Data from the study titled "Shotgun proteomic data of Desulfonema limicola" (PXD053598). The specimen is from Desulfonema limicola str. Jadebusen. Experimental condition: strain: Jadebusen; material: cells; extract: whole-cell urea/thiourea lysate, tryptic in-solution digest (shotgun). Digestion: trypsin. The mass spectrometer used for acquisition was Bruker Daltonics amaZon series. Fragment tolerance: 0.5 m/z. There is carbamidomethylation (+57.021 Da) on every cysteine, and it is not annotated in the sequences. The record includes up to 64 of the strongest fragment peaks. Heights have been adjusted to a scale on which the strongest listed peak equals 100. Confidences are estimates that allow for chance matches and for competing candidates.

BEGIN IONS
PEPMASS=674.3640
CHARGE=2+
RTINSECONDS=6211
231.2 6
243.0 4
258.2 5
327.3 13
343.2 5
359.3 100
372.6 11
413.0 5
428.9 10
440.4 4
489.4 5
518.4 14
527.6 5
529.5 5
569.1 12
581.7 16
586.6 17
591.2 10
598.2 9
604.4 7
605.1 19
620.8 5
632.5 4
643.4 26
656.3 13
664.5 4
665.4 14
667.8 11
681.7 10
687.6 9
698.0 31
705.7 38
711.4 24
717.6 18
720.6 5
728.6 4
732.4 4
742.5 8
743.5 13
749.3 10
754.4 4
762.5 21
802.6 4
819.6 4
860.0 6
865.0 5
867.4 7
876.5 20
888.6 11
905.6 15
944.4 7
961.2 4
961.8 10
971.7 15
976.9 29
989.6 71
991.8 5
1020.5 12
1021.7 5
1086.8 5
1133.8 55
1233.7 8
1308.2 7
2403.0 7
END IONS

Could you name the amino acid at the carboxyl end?
K, lysine.

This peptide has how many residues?
Number of residues: 13.

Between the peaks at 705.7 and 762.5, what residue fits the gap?
The difference is 56.8, which corresponds to glycine (G), residue mass 57.0.

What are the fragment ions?
y3 359.3 | y5 529.5 | y6 586.6 | y7 643.4 | precursor-H2O²⁺ 665.4 | b6-H2O 687.6 | b6 705.7 | y8 742.5 | b7 762.5 | b8 819.6 | b9 876.5 | a10 961.8 | b10-H2O 971.7 | b10 989.6 | y10 1020.5 | y10 iso1 1021.7 | b11 1086.8 | y11 1133.8

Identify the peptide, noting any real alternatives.
- TLIYDVGGGIPDK - 98%